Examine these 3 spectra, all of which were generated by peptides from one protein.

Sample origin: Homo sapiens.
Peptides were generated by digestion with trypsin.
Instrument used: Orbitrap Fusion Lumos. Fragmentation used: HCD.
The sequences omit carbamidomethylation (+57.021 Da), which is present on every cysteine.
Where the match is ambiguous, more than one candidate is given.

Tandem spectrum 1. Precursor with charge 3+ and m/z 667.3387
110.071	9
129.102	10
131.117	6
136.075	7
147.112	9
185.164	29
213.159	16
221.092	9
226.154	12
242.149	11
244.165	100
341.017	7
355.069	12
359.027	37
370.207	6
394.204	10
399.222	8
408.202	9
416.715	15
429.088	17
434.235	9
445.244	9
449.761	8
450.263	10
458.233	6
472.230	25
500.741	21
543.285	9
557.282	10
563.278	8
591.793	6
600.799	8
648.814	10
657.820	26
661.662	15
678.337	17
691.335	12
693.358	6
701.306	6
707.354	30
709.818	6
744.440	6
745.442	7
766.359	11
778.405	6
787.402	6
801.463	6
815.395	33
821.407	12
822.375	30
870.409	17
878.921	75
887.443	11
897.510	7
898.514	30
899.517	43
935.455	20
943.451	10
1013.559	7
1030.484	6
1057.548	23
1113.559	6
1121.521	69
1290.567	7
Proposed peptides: {"RLTFCHQGLSNVLDDPK": "99%"}
Assignments:
110.071	9	immonium H
129.102	10	y1-H2O
131.117	6	?
136.075	7	?
147.112	9	y1
185.164	29	int VL-CO
213.159	16	int VL
221.092	9	?
226.154	12	y2-H2O
242.149	11	?
244.165	100	y2
341.017	7	?
355.069	12	?
359.027	37	?
370.207	6	?
394.204	10	?
399.222	8	?
408.202	9	b6 2+
416.715	15	?
429.088	17	?
434.235	9	?
445.244	9	?
449.761	8	?
450.263	10	?
458.233	6	?
472.230	25	b7 2+
500.741	21	b8 2+
543.285	9	?
557.282	10	b9 2+
563.278	8	?
591.793	6	b10-H2O 2+
600.799	8	b10 2+
648.814	10	b11-H2O 2+
657.820	26	b11 2+
661.662	15	prec-NH3 3+
678.337	17	b5
691.335	12	?
693.358	6	?
701.306	6	?
707.354	30	b12 2+
709.818	6	?
744.440	6	?
745.442	7	?
766.359	11	?
778.405	6	?
787.402	6	a6
801.463	6	?
815.395	33	b6
821.407	12	b14 2+
822.375	30	?
870.409	17	y8-NH3
878.921	75	b15 2+
887.443	11	y8
897.510	7	?
898.514	30	?
899.517	43	?
935.455	20	?
943.451	10	b7
1013.559	7	?
1030.484	6	?
1057.548	23	y10
1113.559	6	b9
1121.521	69	?
1290.567	7	?

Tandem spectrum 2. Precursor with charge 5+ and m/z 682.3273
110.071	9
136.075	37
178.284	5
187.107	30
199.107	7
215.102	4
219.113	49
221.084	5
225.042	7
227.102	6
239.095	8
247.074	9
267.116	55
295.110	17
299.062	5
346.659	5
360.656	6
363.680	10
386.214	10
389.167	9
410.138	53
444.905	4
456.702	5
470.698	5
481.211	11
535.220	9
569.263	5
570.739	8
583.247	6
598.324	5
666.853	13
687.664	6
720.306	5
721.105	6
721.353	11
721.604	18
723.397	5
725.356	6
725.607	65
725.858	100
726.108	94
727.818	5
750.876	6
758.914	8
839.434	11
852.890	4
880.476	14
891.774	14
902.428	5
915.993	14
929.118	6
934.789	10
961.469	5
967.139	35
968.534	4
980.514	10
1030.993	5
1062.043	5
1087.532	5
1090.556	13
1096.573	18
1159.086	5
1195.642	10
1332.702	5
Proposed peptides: {"YMDVPENNQHGYEAGSVALHVEKLPNEPNR": "99%"}
Assignments:
110.071	9	immonium H
136.075	37	immonium Y
178.284	5	?
187.107	30	int SV
199.107	7	int PE-CO
215.102	4	int DV
219.113	49	?
221.084	5	?
225.042	7	?
227.102	6	int PE
239.095	8	?
247.074	9	int MD
267.116	55	a2
295.110	17	b2
299.062	5	?
346.659	5	?
360.656	6	?
363.680	10	y6 2+
386.214	10	y3
389.167	9	?
410.138	53	b3
444.905	4	y11 3+
456.702	5	?
470.698	5	?
481.211	11	?
535.220	9	?
569.263	5	?
570.739	8	?
583.247	6	int PENNQ
598.324	5	y10 2+
666.853	13	y11 2+
687.664	6	?
720.306	5	int PENNQH
721.105	6	?
721.353	11	?
721.604	18	?
723.397	5	y12 2+
725.356	6	?
725.607	65	?
725.858	100	?
726.108	94	?
727.818	5	?
750.876	6	?
758.914	8	y13 2+
839.434	11	y7
852.890	4	?
880.476	14	y16 2+
891.774	14	y24 3+
902.428	5	?
915.993	14	y17 2+
929.118	6	?
934.789	10	y25 3+
961.469	5	?
967.139	35	y26 3+
968.534	4	?
980.514	10	y18 2+
1030.993	5	?
1062.043	5	y19 2+
1087.532	5	?
1090.556	13	y20 2+
1096.573	18	y9
1159.086	5	y21 2+
1195.642	10	y10
1332.702	5	y11

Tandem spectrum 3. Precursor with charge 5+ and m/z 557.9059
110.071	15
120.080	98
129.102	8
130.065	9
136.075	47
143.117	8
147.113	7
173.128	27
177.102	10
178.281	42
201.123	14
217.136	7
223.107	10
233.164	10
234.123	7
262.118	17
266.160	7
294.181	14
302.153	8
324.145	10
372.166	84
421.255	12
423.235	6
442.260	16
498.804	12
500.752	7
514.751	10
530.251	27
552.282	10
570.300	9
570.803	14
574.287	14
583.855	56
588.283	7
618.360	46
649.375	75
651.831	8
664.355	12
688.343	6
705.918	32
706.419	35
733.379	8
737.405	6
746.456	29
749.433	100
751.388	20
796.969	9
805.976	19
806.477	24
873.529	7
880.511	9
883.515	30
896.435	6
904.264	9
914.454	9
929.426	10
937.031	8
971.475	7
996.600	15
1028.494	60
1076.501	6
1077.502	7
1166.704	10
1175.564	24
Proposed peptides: {"VAIHGWSYGGFLSLMGLIHKPQVFK": "99%"}
Assignments:
110.071	15	immonium H
120.080	98	immonium F
129.102	8	y1-H2O
130.065	9	?
136.075	47	immonium Y
143.117	8	a2
147.113	7	y1
173.128	27	int LS-CO
177.102	10	?
178.281	42	?
201.123	14	int LS
217.136	7	?
223.107	10	?
233.164	10	?
234.123	7	?
262.118	17	int GGF
266.160	7	int HK
294.181	14	y2
302.153	8	int LMG
324.145	10	?
372.166	84	?
421.255	12	b4
423.235	6	?
442.260	16	y7 2+
498.804	12	y8 2+
500.752	7	?
514.751	10	b10 2+
530.251	27	?
552.282	10	?
570.300	9	?
570.803	14	?
574.287	14	?
583.855	56	y10 2+
588.283	7	b11 2+
618.360	46	y5
649.375	75	y11 2+
651.831	8	?
664.355	12	b6
688.343	6	b13 2+
705.918	32	y12 2+
706.419	35	y12 2+ 13C
733.379	8	b7-H2O
737.405	6	?
746.456	29	y6
749.433	100	y13 2+
751.388	20	b7
796.969	9	y14-H2O 2+
805.976	19	y14 2+
806.477	24	y14 2+ 13C
873.529	7	?
880.511	9	?
883.515	30	y7
896.435	6	b8-H2O
904.264	9	?
914.454	9	b8
929.426	10	?
937.031	8	?
971.475	7	b9
996.600	15	y8
1028.494	60	b10
1076.501	6	?
1077.502	7	?
1166.704	10	y10
1175.564	24	b11

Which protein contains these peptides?
Dipeptidyl peptidase 9 (DPP9, Q86TI2).

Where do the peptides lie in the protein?
RLTFCHQGLSNVLDDPK (221-237), VAIHGWSYGGFLSLMGLIHKPQVFK (724-748), YMDVPENNQHGYEAGSVALHVEKLPNEPNR (770-799).

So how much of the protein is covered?
72/863 residues (8%).